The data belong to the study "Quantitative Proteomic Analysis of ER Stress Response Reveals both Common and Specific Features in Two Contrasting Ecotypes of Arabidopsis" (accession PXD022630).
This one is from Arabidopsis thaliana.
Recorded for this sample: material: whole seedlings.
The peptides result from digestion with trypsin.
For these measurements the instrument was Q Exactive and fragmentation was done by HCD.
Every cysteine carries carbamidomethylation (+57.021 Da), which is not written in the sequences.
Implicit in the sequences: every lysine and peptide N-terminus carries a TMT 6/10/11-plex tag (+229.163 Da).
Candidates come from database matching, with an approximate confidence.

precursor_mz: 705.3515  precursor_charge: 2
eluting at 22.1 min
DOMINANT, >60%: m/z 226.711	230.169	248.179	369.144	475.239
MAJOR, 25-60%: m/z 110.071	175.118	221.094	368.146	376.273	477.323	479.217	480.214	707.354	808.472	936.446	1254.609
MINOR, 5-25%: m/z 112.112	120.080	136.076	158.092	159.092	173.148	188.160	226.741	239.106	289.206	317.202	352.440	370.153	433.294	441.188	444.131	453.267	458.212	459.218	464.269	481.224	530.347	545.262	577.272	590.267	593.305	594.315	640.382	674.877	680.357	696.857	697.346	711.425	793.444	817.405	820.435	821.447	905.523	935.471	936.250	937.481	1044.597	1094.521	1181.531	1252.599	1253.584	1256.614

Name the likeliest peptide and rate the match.
SFEDLNNWR
P(correct): 0.99

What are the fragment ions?
120.08 [immonium F] | 158.09 [y1-NH3] | 159.09 [immonium W] | 175.12 [y1] | 230.17 [cleaved tag] | 289.21 [a1] | 317.20 [b1] | 458.21 [y3-NH3] | 464.27 [b2] | 475.24 [y3] | 593.31 [b3] | 696.86 [precursor-NH3^2] | 817.41 [y6] | 935.47 [b6]

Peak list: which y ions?
y1, y3 and y6.

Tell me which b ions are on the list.
b1, b2, b3 and b6.

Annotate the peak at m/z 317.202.
The identity of the m/z 317.202 peak is b1: the first residue (S), charge 1+.